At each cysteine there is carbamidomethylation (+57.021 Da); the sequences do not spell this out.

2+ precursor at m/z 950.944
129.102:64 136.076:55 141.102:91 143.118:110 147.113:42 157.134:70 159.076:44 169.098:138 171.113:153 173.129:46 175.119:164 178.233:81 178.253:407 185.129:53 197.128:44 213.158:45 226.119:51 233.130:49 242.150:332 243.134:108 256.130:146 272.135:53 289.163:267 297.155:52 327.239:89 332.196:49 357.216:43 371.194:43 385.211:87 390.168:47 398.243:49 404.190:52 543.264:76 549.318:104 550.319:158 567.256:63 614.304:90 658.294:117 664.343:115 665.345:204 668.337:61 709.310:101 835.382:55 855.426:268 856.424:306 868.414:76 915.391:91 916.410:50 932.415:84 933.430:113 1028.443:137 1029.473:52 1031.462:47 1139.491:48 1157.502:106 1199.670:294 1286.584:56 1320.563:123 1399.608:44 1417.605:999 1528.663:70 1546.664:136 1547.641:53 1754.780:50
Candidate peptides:
  VAALEPYECSTLYN[Deamidated]GGR 99%
Modified residues: deamidation on N14
Cleavages seen: 12 of 16
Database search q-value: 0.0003
Stretches of unproven order: V1-A2, S10-L12
Marked peaks:
m/z 1417.605: y12
m/z 242.150: b3
m/z 855.426: b8-H2O
m/z 289.163: y3
m/z 175.119: y1
m/z 171.113: b2
m/z 1028.443: y9
m/z 1546.664: y13
m/z 1320.563: y11
m/z 143.118: a2
m/z 243.134: int(LE)
m/z 1157.502: y10
m/z 709.310: y12^2
m/z 385.211: int(AALE)
m/z 868.414: y8
m/z 157.134: int(AL-CO)
m/z 1528.663: y13-H2O
m/z 567.256: y5
m/z 136.076: imm Y
m/z 272.135: y3-NH3
m/z 185.129: int(AL)
m/z 404.190: y4
m/z 1139.491: y10-H2O
m/z 390.168: int(EPY)
m/z 1399.608: y12-H2O

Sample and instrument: Sample: Moorella thermoacetica ATCC 39073. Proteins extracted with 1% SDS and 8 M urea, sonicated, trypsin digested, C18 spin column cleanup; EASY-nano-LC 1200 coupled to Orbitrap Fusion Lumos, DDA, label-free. Sample details: strain: ATCC 39073. For digestion, trypsin was used. Instrument used: Orbitrap Fusion Lumos. Fragmentation used: HCD.